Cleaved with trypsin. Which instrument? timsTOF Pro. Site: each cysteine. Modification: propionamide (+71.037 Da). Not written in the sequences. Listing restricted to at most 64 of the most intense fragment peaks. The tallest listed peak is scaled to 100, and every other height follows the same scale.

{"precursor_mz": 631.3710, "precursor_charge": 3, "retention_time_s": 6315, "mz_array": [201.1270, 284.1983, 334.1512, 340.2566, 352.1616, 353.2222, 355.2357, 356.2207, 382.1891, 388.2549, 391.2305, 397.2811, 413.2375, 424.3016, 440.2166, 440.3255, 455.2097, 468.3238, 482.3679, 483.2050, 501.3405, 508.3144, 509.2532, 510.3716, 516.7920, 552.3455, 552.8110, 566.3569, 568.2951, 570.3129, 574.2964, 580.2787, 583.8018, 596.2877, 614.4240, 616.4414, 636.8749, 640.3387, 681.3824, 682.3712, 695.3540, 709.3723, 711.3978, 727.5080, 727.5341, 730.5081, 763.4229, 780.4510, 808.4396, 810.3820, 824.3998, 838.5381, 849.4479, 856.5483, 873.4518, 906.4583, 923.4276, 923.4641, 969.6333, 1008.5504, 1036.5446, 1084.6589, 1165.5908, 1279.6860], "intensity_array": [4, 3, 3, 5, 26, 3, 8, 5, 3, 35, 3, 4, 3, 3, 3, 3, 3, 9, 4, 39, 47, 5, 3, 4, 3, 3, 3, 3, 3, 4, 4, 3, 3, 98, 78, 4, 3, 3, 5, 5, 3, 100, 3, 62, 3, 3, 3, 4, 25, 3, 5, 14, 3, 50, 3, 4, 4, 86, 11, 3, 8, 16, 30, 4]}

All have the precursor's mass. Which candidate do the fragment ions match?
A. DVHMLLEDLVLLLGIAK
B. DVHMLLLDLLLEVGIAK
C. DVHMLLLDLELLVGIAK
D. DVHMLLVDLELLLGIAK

D, that is, DVHMLLVDLELLLGIAK. In terms of matched b and y ions, the counts are 9 for A, 5 for B, 5 for C and 15 for D.

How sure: 99%
Fragment matches: {"internal-LLG": 284.1983, "b3-H2O": 334.1512, "internal-LLL": 340.2566, "b3": 352.1616, "internal-LGIA": 355.2357, "internal-LEL": 356.2207, "internal-HML": 382.1891, "y4": 388.2549, "internal-LLLG": 397.2811, "a4": 455.2097, "b4": 483.2050, "y5": 501.3405, "a5": 568.2951, "b10-H2O++": 574.2964, "b5": 596.2877, "y6": 614.4240, "b6": 709.3723, "y7": 727.5080, "b7": 808.4396, "y8-H2O": 838.5381, "y8": 856.5483, "b8": 923.4641, "y9": 969.6333, "a9": 1008.5504, "b9": 1036.5446, "y10": 1084.6589, "b10": 1165.5908}